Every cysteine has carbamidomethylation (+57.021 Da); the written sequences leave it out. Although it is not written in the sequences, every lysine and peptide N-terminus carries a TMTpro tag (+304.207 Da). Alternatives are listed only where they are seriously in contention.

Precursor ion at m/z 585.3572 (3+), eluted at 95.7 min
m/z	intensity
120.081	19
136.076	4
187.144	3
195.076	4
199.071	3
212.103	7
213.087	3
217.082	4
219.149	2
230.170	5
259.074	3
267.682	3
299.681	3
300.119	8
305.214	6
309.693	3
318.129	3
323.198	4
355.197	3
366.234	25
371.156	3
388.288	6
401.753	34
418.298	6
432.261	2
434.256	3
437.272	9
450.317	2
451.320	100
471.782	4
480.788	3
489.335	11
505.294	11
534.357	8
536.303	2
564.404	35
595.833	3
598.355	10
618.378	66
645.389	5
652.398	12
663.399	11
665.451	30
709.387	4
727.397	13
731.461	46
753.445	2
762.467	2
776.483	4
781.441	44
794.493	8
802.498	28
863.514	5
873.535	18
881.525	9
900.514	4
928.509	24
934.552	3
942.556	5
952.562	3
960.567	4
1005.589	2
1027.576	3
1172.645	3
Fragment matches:
451.32 y1 +K
564.40 y2 +L
665.45 y3 +T
794.49 y4 +E
881.53 y5 +S
952.56 y6 +A
434.26 b1 +E
505.29 b2 +A
618.38 b3 +L
731.46 b4 +I
802.50 b5 +A
873.54 b6 +A
960.57 b7 +S
776.48 y4-18
863.51 y5-18
432.26 y5-18^2+
934.55 y6-18
1005.59 y7-18
652.40 y10-17^2+
942.56 b7-18
1172.65 b9-18
199.07 SE-18 internal
217.08 SE internal
300.12 SET-18 internal
318.13 SET internal
305.21 cleaved tag
Interpretation: EALIAASETLK
Confidence: secure, 99%
PTMs: only the fixed ones; Molecular formula: C66[13C]14H138N14[15N]4O24; Theoretical neutral mass: 1753.0482 Da; Error: +0.9 ppm; Matched intensity: 58%; Backbone bonds with an ion: 10 of 10; From protein: Structural maintenance of chromosomes protein 4 (SMC4, Q9NTJ3); Taxon: Homo sapiens; Neutral mass: 1753.050 Da
Probable second peptide in the scan: IAYEFVEM[+15.9949]K (3+, m/z 585.33): b2 489.34, y2 598.36, y3 727.40, b4 781.44, b5 928.51, b6 1027.58

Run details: Organism(s): Homo sapiens. Sample details: strain: GSC456; material: glioblastoma stem cells; health: glioblastoma; fraction: 04. Protein cleavage by trypsin. MS/MS on Orbitrap Fusion Lumos, fragmentation by HCD.